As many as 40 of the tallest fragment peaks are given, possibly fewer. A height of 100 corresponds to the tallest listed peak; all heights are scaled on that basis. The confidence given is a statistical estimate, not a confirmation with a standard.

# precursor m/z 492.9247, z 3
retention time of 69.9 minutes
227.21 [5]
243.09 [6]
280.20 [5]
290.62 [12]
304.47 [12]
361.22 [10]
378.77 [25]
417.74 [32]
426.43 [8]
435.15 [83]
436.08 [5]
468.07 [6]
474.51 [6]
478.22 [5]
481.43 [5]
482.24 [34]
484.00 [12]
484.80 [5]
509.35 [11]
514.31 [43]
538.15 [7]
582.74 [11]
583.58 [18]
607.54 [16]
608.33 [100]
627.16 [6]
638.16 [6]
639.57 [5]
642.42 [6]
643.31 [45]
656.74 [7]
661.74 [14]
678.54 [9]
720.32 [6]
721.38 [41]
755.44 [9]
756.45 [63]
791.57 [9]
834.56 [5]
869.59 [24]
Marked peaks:
- y4, 514.31
- y5, 643.31
- y6, 756.45
- y6^2+, 378.77
- y7, 869.59
- y7^2+, 435.15
- b4, 509.35
- b5, 608.33
- b6, 721.38
- b6^2+, 361.22
- b7, 834.56
- b7^2+, 417.74
- b8^2+, 482.24
- y7-H2O^2+, 426.43
- b2-NH3, 280.20
- b11^2+ or y11-H2O^2+, 661.74
Best match: K(+8.01)C(+57.02)DPVILEPMMK(+8.01), very strong, 99%
Chemical formula: C51[13C]12H109N11[15N]4O18S3
Calculated monoisotopic mass: 1475.7521 Da
Error: +0.1 ppm
Cleavages seen: 5 of 11
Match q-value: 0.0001
Protein match: Elongation factor G (fusA, A6QEJ9)
Precursor neutral mass: 1475.752 Da
Order taken from the database: K1-P4, P9-K12

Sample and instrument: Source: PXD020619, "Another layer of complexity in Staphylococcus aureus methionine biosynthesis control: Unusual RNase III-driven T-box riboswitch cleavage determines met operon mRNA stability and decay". The sample under study is from Staphylococcus aureus subsp. aureus str. Newman. Protease: trypsin. The spectra were recorded with CID fragmentation. The fragment scans are low resolution (about ±0.5 m/z).